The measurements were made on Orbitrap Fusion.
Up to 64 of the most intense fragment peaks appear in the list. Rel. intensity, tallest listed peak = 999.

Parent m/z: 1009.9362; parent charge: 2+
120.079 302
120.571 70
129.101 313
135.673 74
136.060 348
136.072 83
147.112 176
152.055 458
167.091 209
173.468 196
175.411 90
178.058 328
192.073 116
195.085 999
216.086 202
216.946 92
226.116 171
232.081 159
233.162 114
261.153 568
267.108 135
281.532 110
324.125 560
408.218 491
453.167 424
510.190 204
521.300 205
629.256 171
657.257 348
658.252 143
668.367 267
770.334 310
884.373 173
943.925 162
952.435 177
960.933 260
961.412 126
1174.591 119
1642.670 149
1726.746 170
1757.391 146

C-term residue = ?
Lysine (K).

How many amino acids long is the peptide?
Residues: 17.

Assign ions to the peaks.
y1 +K 147.112
y2 +N 261.153
y3 +F 408.218
y4 +L 521.300
y5 +F 668.367
b2 +GH 195.085
b3 +E 324.125
b4 +E 453.167
b5 +G 510.190
b6 +F 657.257
b7 +L 770.334
b8 +N 884.373
y1-H2O 129.101
a2 167.091
a6 629.256
precursor-H3PO4++ 960.933
HE internal 267.108
imm. F 120.079
b6 M+1 658.252

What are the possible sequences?
GHEEGFLNNS[Phospho]GEFLFNK
Confidence: 0.99
Also possible: n/a

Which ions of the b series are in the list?
b2, b3, b4, b5, b6, b7 and b8.

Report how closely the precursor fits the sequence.
The calculated m/z equals 1009.9358; accordingly, the error equals +0.4 ppm.